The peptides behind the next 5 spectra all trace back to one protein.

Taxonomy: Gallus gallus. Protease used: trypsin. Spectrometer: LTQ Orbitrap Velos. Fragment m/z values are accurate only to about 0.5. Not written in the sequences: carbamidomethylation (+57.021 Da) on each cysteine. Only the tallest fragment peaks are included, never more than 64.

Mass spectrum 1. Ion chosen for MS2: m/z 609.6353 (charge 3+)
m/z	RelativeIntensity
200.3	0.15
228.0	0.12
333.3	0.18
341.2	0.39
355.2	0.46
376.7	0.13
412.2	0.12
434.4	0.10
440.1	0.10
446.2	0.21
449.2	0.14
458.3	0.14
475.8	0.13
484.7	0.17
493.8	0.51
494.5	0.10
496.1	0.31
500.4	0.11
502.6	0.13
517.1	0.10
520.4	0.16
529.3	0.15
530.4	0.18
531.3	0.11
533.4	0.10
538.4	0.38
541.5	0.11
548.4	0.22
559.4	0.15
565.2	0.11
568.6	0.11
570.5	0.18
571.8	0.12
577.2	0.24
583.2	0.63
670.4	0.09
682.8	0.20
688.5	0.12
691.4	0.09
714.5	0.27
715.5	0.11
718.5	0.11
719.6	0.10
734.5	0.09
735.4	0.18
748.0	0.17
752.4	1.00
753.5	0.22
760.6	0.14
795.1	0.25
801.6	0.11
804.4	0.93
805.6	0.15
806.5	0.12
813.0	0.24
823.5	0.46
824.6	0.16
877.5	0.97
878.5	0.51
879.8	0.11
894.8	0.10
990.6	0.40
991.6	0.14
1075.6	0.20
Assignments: 333.3 is y2; 434.4 is y3; 458.3 is b10-H2O++; 493.8 is b11-H2O++; 538.4 is b12++; 548.4 is y4; 559.4 is b6; 570.5 is y11++; 670.4 is b7-H2O; 688.5 is b7; 691.4 is y13++; 734.5 is y6-H2O; 735.4 is y6-NH3; 748.0 is b16++; 752.4 is y6; 753.5 is y6 isotope; 813.0 is y16++; 823.5 is y7; 824.6 is y7 isotope; 877.5 is y8-NH3; 878.5 is y8-NH3 isotope; 1075.6 is b12
Potential peptides: {"TTSGVIEGTSAAFGNTWK": 0.99}

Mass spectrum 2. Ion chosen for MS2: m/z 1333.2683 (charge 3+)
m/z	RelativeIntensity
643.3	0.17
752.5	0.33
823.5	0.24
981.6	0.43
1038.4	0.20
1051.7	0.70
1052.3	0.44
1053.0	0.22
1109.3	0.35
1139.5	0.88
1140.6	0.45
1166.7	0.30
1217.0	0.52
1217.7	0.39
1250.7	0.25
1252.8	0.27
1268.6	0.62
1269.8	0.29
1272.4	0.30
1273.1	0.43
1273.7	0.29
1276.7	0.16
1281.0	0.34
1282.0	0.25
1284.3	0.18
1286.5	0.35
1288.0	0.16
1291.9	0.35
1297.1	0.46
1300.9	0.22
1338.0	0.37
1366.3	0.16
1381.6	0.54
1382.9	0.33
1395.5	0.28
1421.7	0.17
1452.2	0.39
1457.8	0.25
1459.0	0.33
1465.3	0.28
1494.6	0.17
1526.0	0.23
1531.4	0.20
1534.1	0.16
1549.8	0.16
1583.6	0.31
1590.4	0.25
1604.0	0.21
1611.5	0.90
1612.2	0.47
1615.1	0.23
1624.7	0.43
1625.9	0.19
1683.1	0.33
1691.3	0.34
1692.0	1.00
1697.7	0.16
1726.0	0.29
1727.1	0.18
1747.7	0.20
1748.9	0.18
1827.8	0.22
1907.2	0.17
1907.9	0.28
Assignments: 752.5 is y6; 823.5 is y7; 981.6 is y9; 1051.7 is y20++; 1109.3 is y21++; 1139.5 is y11; 1140.6 is y11 isotope; 1166.7 is y22++; 1217.0 is y23++; 1250.7 is b23-H2O++ or y12-H2O; 1268.6 is y12; 1269.8 is y12 isotope; 1281.0 is y24++; 1338.0 is y25++; 1381.6 is y13; 1395.5 is y26++; 1452.2 is y27++; 1459.0 is b27++; 1526.0 is y28++; 1611.5 is y30++; 1624.7 is y16; 1625.9 is y16 isotope; 1691.3 is y31++; 1697.7 is b32++; 1726.0 is y17 or b33++; 1747.7 is y32++; 1907.2 is y35++
Potential peptides: {"GQTCGLCGNFNDIQTDDFKTTSGVIEGTSAAFGNTWK": 0.99}

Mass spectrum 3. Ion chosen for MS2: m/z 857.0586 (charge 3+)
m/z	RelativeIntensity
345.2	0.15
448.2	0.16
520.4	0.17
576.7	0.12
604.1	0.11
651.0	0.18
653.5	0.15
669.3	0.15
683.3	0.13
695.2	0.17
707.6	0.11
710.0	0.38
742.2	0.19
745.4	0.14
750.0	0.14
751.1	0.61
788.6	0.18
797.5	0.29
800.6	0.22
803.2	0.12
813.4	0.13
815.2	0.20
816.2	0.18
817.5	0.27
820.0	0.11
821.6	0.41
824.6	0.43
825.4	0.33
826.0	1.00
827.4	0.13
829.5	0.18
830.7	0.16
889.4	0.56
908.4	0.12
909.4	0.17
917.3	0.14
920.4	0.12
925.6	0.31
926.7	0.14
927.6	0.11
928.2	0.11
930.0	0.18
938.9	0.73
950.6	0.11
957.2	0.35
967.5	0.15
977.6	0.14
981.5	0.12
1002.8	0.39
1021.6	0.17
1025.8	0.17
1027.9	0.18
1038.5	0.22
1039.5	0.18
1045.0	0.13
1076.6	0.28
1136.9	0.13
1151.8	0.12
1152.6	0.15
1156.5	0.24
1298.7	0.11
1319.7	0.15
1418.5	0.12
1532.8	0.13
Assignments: 520.4 is y4; 576.7 is y9++; 683.3 is y5; 695.2 is b5; 707.6 is y11++; 710.0 is b11++; 797.5 is y6; 908.4 is y7-NH3; 909.4 is y14++; 925.6 is y7; 926.7 is y7 isotope; 1002.8 is y16++; 1021.6 is y8-NH3; 1025.8 is b16++; 1038.5 is y8; 1039.5 is y8 isotope; 1151.8 is y9; 1156.5 is b9; 1319.7 is b10; 1418.5 is b11
Potential peptides: {"RFDFEGDCEYVLIQNYCGRK": 0.99}

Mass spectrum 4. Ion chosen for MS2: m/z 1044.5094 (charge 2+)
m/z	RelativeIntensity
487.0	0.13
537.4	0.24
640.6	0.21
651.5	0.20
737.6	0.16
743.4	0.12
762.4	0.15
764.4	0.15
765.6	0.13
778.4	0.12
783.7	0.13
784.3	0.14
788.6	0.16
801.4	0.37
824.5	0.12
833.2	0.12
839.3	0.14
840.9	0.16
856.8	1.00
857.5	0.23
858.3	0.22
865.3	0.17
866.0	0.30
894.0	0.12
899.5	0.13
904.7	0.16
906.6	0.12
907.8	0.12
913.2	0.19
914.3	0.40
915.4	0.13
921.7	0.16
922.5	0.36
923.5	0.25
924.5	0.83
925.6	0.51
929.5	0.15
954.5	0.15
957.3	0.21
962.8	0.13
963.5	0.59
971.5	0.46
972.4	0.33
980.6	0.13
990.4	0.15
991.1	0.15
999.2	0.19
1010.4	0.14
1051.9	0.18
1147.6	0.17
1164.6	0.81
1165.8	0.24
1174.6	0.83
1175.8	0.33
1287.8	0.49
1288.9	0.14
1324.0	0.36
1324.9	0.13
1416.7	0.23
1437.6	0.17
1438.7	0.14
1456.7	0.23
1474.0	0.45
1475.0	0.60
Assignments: 537.4 is y4; 651.5 is y5; 737.6 is y12++; 764.4 is y6; 784.3 is b7-NH3; 801.4 is b7; 906.6 is y7-H2O; 924.5 is y7; 925.6 is y7 isotope; 971.5 is b16++; 1147.6 is b10-NH3; 1164.6 is b10; 1174.6 is y9; 1175.8 is y9 isotope; 1287.8 is y10; 1288.9 is y10 isotope; 1416.7 is y11; 1437.6 is b12; 1438.7 is b12 isotope; 1456.7 is y12-NH3
Potential peptides: {"NEDQKGELHICLNYQVK": 0.99}

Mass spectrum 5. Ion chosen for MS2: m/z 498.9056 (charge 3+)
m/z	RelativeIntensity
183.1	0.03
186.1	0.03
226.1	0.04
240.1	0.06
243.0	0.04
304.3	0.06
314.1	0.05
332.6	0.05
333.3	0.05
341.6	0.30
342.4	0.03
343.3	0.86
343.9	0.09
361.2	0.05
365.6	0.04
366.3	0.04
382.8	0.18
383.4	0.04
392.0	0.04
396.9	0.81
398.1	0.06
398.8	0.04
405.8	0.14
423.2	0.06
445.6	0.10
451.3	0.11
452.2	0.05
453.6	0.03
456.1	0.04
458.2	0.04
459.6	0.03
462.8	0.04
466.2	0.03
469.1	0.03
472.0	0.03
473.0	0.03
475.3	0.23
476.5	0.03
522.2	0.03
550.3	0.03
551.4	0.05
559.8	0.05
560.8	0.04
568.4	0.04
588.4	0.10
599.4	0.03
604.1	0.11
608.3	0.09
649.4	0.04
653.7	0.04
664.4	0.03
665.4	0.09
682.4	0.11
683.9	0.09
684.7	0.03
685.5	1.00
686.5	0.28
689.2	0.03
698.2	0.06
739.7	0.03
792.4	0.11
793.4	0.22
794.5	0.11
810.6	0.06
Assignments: 341.6 is b7++; 343.3 is y2-H2O or y5++; 361.2 is y2; 396.9 is b8-H2O++; 405.8 is b8++; 475.3 is y3; 476.5 is y3 isotope; 550.3 is b5-H2O; 588.4 is y4; 604.1 is y11++; 608.3 is b6-NH3; 682.4 is b7; 683.9 is y12++; 685.5 is y5; 686.5 is y5 isotope; 792.4 is b8-H2O; 793.4 is b8-NH3; 794.5 is b8-NH3 isotope
Potential peptides: {"QCAHAGGQPLNWR": 0.99}

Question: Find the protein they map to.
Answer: VWFD domain-containing protein (MUC5ACL, A0A8V0ZTK4).